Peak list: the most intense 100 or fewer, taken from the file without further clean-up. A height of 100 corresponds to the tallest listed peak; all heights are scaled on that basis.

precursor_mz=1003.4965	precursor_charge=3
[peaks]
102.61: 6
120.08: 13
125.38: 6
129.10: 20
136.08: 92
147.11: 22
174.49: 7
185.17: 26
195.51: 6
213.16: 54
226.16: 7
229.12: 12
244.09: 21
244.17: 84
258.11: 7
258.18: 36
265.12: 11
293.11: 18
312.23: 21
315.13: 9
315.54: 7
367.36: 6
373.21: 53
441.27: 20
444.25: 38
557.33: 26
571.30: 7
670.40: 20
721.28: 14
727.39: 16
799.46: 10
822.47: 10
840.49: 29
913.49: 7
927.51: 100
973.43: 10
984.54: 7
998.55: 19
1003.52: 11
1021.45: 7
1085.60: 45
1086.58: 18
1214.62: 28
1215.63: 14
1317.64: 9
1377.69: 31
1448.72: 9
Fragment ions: no assignments
Candidate: no confident match
Measured neutral mass: 3007.468 Da

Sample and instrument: Source organism: Bacillus subtilis subsp. subtilis str. 168. Recorded for this sample: strain: 168. The digest was prepared with trypsin. Instrument used: Q Exactive.